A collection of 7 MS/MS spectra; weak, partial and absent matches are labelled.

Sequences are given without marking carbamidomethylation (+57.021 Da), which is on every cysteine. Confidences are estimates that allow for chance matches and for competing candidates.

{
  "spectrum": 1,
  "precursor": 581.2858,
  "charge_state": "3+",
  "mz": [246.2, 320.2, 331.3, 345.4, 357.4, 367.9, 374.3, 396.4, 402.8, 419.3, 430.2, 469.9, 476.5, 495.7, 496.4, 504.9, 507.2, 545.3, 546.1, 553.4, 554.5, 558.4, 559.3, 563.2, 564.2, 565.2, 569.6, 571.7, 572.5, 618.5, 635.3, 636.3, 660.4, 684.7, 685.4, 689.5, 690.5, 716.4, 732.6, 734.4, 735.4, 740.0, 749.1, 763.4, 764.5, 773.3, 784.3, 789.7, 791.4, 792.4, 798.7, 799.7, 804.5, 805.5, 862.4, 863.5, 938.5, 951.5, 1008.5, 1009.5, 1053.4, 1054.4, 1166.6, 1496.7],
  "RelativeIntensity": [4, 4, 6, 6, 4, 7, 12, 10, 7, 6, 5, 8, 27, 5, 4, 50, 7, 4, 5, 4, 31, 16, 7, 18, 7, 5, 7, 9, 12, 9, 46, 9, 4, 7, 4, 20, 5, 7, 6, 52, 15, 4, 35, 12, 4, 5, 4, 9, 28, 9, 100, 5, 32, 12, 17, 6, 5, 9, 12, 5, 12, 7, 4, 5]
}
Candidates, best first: none found
Precursor neutral mass: 1740.836 Da

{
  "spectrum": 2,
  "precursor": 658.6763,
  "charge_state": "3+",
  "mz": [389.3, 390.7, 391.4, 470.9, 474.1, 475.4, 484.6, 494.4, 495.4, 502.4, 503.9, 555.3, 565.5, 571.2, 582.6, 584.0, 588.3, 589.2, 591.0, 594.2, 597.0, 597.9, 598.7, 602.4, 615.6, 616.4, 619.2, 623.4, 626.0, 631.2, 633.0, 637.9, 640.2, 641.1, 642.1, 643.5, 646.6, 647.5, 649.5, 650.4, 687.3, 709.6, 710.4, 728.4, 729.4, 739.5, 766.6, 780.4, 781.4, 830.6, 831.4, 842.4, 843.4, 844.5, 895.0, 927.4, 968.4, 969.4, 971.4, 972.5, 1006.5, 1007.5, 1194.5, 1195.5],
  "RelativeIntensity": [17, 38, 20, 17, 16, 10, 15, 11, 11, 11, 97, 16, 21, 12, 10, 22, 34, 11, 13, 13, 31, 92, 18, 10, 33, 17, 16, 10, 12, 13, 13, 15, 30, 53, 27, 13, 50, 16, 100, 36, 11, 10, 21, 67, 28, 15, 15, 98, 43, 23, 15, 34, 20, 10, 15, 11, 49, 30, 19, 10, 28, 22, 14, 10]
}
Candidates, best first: no reliable match
Precursor neutral mass: 1973.007 Da

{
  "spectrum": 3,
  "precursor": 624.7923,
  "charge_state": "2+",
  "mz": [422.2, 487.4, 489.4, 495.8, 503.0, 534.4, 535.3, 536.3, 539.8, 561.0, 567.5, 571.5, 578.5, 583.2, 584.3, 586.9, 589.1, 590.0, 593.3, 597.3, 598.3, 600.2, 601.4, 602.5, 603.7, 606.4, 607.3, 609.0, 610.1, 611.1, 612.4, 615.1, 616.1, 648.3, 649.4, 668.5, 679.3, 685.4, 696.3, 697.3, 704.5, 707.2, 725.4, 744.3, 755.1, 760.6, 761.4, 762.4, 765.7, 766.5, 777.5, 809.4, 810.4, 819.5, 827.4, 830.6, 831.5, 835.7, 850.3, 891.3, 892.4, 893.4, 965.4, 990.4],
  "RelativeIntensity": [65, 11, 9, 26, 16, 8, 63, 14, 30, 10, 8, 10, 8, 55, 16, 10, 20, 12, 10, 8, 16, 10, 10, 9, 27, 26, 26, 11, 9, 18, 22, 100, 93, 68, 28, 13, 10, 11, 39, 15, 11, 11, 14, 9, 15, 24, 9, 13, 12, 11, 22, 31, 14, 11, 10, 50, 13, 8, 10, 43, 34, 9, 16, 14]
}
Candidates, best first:
  EEVNELLCDK (98%)
PTMs: only the fixed ones
Bond coverage: 6 of 9
Precursor neutral mass: 1247.570 Da
Annotated peaks: y(3) = 422.2, y(4) = 535.3, y(4) M+1 = 536.3, b(5)-H2O = 583.2, b(5) = 601.4, y(5) = 648.3, y(5) M+1 = 649.4, b(6)-H2O = 696.3, y(6) = 777.5, b(7)-H2O = 809.4, b(7) = 827.4, y(7) = 891.3, y(8) = 990.4

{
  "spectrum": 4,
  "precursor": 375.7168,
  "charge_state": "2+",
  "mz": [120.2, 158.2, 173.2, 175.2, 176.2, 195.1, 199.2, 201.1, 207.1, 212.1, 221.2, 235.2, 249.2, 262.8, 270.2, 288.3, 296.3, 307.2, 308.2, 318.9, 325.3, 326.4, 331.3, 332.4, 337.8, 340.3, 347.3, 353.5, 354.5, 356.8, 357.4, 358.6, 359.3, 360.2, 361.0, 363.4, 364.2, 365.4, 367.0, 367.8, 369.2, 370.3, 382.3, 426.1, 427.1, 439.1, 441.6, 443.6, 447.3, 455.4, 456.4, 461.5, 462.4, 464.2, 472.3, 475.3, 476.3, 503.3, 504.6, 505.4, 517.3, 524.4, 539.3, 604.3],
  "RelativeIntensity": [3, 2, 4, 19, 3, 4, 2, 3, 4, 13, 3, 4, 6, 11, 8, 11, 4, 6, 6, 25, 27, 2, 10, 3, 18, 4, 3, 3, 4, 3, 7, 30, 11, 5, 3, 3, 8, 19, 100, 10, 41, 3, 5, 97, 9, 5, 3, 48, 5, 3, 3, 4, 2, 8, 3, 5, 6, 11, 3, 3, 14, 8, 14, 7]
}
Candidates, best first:
  NPLGPPR (85%)
PTMs: none
Bond coverage: 5 of 6
Precursor neutral mass: 749.419 Da
Annotated peaks: y(1)-NH3 = 158.2, y(1) = 175.2, b(2)-NH3 = 195.1, b(2) = 212.1, b(3)-H2O = 307.2, b(3)-NH3 = 308.2, y(6)^2 = 318.9, b(3) = 325.3, b(4)-H2O = 364.2, parent-H2O^2 = 367.0, y(3) = 369.2, y(3) M+1 = 370.3, b(4) = 382.3, y(4) = 426.1, y(4) M+1 = 427.1, y(5) = 539.3

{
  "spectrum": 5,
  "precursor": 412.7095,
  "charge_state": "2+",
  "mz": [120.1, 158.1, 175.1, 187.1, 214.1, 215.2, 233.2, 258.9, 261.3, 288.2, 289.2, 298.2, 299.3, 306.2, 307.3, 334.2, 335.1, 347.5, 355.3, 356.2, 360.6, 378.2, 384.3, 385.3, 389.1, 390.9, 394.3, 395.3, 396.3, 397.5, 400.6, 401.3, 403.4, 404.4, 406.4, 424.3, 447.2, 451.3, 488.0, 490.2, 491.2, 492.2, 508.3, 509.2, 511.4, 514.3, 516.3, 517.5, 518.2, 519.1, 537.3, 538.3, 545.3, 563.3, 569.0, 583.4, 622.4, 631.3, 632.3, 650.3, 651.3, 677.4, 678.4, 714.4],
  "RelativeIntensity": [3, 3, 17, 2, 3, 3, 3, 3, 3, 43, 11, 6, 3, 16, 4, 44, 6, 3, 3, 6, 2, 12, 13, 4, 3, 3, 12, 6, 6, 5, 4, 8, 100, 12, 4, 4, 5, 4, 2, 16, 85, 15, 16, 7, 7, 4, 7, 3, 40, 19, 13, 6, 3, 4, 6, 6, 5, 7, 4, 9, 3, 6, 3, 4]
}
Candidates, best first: none found
Precursor neutral mass: 823.404 Da

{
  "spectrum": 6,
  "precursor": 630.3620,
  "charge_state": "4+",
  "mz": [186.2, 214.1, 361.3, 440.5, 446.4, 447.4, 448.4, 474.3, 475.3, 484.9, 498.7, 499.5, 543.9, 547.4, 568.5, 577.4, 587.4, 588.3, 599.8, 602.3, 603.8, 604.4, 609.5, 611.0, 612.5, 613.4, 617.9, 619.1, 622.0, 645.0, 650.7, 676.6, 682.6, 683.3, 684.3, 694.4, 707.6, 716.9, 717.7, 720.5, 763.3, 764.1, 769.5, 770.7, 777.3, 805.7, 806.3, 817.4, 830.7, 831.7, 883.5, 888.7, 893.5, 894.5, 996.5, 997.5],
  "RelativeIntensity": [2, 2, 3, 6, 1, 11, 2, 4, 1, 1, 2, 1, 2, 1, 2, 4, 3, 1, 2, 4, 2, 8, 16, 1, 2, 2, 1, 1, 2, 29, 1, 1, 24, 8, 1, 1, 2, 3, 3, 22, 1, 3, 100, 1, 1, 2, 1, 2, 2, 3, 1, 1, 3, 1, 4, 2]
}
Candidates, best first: none found
Precursor neutral mass: 2517.419 Da

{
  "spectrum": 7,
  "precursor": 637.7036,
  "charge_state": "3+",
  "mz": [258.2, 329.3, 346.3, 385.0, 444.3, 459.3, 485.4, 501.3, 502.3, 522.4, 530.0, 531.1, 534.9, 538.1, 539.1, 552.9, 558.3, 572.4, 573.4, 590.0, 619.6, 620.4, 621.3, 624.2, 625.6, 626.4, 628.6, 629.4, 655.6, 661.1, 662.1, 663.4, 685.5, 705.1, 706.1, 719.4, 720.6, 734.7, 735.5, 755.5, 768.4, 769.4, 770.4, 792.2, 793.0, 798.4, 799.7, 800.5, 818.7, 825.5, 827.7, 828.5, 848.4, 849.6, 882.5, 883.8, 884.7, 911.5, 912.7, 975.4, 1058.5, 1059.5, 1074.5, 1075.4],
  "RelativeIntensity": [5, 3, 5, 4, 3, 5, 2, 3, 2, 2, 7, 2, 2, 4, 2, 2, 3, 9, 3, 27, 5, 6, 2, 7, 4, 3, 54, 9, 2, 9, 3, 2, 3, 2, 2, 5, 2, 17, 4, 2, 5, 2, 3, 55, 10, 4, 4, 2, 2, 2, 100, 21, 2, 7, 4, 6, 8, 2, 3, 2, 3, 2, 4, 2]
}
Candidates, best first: none found
Precursor neutral mass: 1910.089 Da

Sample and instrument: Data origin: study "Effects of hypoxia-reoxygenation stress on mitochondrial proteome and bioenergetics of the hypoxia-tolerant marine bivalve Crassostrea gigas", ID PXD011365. The sample was prepared from Magallana gigas. Sample conditions: material: gill mitochondria; extract: phosphoprotein-enriched mitochondrial proteins. The digesting enzyme was trypsin. Fragments were measured at unit resolution, so match them within 0.5 m/z.